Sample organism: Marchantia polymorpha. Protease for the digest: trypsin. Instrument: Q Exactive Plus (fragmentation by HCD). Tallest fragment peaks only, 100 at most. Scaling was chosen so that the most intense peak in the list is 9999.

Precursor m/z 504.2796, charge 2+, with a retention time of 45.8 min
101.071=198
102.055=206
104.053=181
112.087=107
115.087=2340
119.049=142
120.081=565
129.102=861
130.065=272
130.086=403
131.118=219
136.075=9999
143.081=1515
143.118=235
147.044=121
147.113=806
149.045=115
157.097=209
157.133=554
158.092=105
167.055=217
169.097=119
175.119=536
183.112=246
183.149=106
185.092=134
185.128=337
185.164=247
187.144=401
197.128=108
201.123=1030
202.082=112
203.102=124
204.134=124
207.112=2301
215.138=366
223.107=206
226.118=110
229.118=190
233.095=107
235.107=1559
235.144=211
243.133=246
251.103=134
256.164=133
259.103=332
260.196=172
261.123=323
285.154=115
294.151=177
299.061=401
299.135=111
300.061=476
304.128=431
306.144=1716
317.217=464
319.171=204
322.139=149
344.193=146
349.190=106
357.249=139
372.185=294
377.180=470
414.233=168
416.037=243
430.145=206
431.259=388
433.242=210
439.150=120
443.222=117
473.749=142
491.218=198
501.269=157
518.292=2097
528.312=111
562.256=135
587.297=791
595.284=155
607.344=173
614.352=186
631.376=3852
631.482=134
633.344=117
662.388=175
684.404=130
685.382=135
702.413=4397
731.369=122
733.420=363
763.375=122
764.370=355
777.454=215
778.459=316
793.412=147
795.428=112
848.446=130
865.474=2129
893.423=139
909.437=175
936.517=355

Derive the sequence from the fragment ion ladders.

The uncharged mass of the precursor at m/z 504.2796 (2+) is 1006.545 Da.

y-ion ladder, read starting at the C-terminus, from H2O plus a proton (19.018):
y1 147.113: +128.095 = K
y2 260.196: +113.083 = L/I
y3 317.217: +57.021 = G
y4 431.259: +114.042 = N
y5 518.292: +87.033 = S
y6 631.376: +113.084 = L/I
y7 702.413: +71.037 = A
y8 865.474: +163.061 = Y
y9 936.517: +71.043 = A
Step from the final y ion to the whole peptide (MH+): 71.03 = A

b series from the N-terminal end, starting value H+ (1.007):
b2 143.081: +142.074 = tentatively A + A
b3 306.144: +163.063 = Y
b4 377.180: +71.036 = A

Matched peptide: AAYALSNGLK. Calculated mass: 1006.545 Da. The mass differences alone cannot distinguish L from I.

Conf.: 99%
Peak assignments:
mz,ion
136.075,imm. Y
702.413,y7
631.376,y6
115.087,a2
207.112,internal-AY-CO
865.474,y8
518.292,y5
306.144,b3
235.107,internal-AY
143.081,b2
201.123,internal-LS
129.102,y1-H2O
147.113,y1
157.133,internal-AL-CO
377.180,b4
317.217,y3
130.086,y1-NH3
431.259,y4
936.517,y9
185.128,internal-AL
259.103,internal-SNG
372.185,internal-LSNG
183.112,internal-LS-H2O
433.242,y8++
614.352,y6-NH3
260.196,y2
414.233,y4-NH3
501.269,y5-NH3
685.382,y7-NH3
848.446,y8-NH3
684.404,y7-H2O
285.154,internal-NGL
202.082,internal-SN